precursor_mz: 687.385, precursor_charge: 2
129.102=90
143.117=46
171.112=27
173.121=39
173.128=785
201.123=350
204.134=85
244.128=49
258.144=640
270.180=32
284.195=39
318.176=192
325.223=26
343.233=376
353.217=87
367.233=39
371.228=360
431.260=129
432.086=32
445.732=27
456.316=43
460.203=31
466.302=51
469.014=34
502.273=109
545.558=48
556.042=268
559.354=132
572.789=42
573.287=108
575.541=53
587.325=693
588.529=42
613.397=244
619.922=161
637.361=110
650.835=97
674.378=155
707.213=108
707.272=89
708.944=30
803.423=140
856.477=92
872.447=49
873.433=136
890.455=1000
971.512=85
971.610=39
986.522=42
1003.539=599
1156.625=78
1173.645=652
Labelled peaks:
129.102,y1-H2O
143.117,internal-GL-CO
171.112,internal-GL
173.128,a2
201.123,b2
204.134,y2
244.128,internal-DK
258.144,b3
270.180,internal-VGL
284.195,internal-GLI
318.176,y3
343.233,a4
353.217,b4-H2O
371.228,b4
431.260,y4
445.732,y8++
460.203,internal-SEDK
466.302,b5-H2O
502.273,y9++
559.354,y5
587.325,y11++
674.378,y6
803.423,y7
872.447,y8-H2O
873.433,y8-NH3
890.455,y8
1003.539,y9
1156.625,y11-NH3
1173.645,y11
Top candidate: TVGLISEDKINGK
Confidence: 99%
Also possible: none found
Modified residues: none; Elemental formula: C59H104N16O21; Calculated mass: 1372.7562 Da; Backbone bonds with an ion: 10 of 12; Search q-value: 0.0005; Residues whose order the peaks leave open: T1-V2, G12-K13

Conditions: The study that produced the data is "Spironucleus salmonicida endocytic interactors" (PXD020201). Organism(s): Spironucleus salmonicida. Proteins were cut into peptides with trypsin. Instrument used: Orbitrap Fusion Lumos.